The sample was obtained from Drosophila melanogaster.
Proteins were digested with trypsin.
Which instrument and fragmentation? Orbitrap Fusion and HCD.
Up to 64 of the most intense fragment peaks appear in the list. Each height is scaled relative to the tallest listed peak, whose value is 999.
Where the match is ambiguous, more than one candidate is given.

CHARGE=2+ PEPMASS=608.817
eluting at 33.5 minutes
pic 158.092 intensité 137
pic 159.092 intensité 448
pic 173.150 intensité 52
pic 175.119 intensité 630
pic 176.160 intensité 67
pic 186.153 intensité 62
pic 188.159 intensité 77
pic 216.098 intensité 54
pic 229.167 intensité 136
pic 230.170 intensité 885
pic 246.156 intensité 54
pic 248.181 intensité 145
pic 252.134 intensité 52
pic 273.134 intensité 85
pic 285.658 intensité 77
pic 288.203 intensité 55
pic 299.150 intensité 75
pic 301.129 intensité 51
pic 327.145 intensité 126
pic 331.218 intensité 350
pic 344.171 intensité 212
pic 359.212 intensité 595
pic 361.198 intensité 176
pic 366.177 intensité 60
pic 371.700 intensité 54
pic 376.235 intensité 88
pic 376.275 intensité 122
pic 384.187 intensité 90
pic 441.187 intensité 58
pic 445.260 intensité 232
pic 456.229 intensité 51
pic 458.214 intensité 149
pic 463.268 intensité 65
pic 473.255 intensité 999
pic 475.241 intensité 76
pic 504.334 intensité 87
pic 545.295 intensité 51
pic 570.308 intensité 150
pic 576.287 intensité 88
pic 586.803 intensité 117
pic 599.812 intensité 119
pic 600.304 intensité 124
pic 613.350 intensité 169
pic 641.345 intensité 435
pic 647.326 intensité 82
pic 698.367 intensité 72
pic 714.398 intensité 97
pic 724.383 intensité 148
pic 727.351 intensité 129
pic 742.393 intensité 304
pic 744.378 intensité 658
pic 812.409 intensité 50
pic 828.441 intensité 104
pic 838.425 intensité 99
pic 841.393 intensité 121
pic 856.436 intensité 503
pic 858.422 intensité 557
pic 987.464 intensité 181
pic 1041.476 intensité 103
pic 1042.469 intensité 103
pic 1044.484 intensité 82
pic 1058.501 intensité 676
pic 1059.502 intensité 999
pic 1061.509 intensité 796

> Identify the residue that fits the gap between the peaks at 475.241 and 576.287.
The spacing of 101.046 matches threonine (T), whose residue mass is 101.048.

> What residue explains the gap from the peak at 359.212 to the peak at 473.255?
That is a gap of 114.043, so it matches asparagine (N) (residue mass 114.043).

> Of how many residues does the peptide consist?
Number of residues: 8.

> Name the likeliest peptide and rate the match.
[TMT6plex]-ENPATNWR (very high, 99%)

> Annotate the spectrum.
y1	175.119
y2	361.198
y3	475.241
y4	576.287
y5	647.326
y6	744.378
y7	858.422
b1	359.212
b2	473.255
b3	570.308
b4	641.345
b5	742.393
b6	856.436
y1-NH3	158.092
y2-NH3	344.171
y3-NH3	458.214
y6-NH3	727.351
y7-NH3	841.393
b2-NH3	456.229
b5-H2O	724.383
b6-H2O	838.425
a1	331.218
a2	445.260
a4	613.350
a5	714.398
a6	828.441
parent-H2O^2	599.812
parent-NH3^2	600.304
int TN	216.098
int NW-CO	273.134
int NW	301.129
int NPAT	384.187
imm. W	159.092
whole tag	230.170